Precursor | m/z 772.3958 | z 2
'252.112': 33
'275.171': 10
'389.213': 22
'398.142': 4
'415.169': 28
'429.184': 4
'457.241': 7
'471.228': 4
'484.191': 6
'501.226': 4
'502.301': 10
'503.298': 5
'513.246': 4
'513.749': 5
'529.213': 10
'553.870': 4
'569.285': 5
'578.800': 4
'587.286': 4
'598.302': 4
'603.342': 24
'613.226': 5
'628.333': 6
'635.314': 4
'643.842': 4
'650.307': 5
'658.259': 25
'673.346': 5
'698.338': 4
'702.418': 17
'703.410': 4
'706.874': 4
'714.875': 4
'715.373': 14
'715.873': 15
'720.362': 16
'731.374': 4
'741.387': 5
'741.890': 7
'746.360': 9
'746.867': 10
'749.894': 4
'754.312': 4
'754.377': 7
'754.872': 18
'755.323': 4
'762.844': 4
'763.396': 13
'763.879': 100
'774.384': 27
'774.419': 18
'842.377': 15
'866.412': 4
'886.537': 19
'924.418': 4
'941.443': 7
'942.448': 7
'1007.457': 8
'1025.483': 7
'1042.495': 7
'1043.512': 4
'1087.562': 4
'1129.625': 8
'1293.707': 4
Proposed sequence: NHYNELAVTLNQK (prob. 99%)
Mods: none; Chemical formula: C67H106N20O22; Precursor error: -1.3 ppm; Matched intensity: 64%; Backbone bonds with an ion: 10 of 12; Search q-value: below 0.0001; Measured neutral mass: 1542.777 Da; Residues whose order the peaks leave open: L6-A7, Q12-K13
Explained peaks: 252.112: b2, 275.171: y2, 389.213: y3, 398.142: b3-NH3, 415.169: b3, 457.241: internal TLNQ, 471.228: b8 2+, 502.301: y4, 529.213: b4, 569.285: b10-H2O 2+, 603.342: y5, 635.314: b11 2+, 658.259: b5, 702.418: y6, 715.373: y12 2+, 715.873: y12 2+ 13C, 754.312: b6-NH3, 763.396: prec-H2O 2+, 763.879: prec-NH3 2+, 842.377: b7, 886.537: y8, 924.418: b8-NH3, 941.443: b8, 942.448: b8 13C, 1025.483: b9-NH3, 1042.495: b9, 1129.625: y10

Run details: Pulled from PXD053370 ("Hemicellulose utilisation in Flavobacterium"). Sample species: Flavobacterium sp. F52. Recorded for this sample: strain: DSM2064 (UW101); material: whole cells; medium: minimal A medium with xyloglucan. Cleavage enzyme: trypsin. Run on Orbitrap Fusion.